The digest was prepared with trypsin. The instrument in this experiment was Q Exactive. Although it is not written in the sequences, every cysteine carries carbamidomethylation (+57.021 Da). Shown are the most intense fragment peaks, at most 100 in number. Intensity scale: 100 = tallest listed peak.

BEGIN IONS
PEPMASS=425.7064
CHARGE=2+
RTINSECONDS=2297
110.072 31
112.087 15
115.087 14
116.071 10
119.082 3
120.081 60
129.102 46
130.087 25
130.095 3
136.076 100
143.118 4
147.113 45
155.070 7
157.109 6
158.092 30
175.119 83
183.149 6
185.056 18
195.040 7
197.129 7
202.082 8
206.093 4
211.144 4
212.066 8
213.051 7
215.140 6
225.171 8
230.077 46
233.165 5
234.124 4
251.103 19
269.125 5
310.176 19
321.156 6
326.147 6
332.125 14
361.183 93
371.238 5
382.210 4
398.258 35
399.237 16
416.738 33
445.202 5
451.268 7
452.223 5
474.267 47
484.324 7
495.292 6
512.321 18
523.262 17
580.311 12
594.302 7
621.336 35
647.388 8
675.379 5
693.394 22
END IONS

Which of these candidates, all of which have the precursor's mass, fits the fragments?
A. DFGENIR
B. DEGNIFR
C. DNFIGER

C

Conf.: 95%
What each peak is:
m/z 112.09: imm R-NH3
m/z 120.08: imm F
m/z 157.11: y1-H2O
m/z 158.09: y1-NH3
m/z 175.12: y1
m/z 202.08: a2
m/z 212.07: b2-H2O
m/z 213.05: b2-NH3
m/z 230.08: b2
m/z 361.18: y3
m/z 474.27: y4
m/z 621.34: y5